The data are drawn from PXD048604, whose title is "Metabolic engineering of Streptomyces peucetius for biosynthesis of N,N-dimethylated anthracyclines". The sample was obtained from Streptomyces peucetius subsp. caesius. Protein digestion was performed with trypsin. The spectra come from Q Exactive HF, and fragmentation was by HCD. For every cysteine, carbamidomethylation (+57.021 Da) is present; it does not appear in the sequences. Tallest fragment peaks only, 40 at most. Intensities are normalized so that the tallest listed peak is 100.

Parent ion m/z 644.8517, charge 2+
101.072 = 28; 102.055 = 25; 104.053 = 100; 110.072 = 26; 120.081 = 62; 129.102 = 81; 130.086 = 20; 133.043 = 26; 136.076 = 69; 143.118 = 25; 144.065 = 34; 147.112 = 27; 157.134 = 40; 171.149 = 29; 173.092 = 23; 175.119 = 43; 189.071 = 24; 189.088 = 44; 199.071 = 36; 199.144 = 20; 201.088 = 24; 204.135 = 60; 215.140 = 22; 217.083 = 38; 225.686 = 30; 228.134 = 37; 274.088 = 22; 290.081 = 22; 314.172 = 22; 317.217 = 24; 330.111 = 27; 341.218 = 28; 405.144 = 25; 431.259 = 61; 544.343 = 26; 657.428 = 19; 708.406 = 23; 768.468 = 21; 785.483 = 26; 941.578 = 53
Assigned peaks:
| m/z | ion |
|---|---|
| 147.112 | y1 +K |
| 204.135 | y2 +G |
| 317.217 | y3 +L |
| 431.259 | y4 +N |
| 544.343 | y5 +I |
| 657.428 | y6 +L |
| 785.483 | y7 +Q |
| 941.578 | y9 +GV |
| 217.083 | b2 +DT |
| 405.144 | b4 +MG |
| 129.102 | y1-H2O |
| 130.086 | y1-NH3 |
| 768.468 | y7-NH3 |
| 199.071 | b2-H2O |
| 330.111 | b3-H2O |
| 189.088 | a2 |
| 189.071 | MG internal |
| 228.134 | VQ internal |
| 341.218 | VQL internal |
| 101.072 | immonium Q |
| 104.053 | immonium M |
Putative IDs:
  DTMGVQLINLGK [99%]
Formula: C55H97N15O18S | Calculated mass: 1287.6857 Da | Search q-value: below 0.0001 | Protein match: DNA gyrase subunit A (gyrA, A0ABY6I8N7) | Location: 809-820 | Protein's organism: Streptomyces peucetius